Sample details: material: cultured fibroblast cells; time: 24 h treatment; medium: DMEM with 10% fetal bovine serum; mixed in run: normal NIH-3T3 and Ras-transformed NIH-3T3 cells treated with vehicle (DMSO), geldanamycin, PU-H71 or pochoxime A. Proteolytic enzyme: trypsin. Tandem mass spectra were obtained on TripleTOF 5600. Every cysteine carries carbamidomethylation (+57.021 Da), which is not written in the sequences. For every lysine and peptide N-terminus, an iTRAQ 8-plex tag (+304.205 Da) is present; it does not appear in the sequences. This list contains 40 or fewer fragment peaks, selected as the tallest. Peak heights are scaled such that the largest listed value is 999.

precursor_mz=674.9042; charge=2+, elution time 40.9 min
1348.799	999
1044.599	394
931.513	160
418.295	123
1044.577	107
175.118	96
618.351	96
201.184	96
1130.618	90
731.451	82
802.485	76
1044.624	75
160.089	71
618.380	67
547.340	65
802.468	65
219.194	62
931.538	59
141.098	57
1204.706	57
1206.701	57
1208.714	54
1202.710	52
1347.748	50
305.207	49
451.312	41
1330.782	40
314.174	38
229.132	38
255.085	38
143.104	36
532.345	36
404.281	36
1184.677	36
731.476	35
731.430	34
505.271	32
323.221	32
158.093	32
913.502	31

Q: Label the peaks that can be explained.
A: 175.118 y1, 505.271 y4, 618.351 y5, 802.485 y7, 931.513 y8, 418.295 b1, 547.340 b2, 618.380 b3, 731.451 b4, 158.093 y1-NH3, 913.502 y8-H2O, 1348.799 precursor

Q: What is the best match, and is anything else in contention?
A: LEALITQTR (99%)

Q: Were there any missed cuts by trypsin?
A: No missed sites.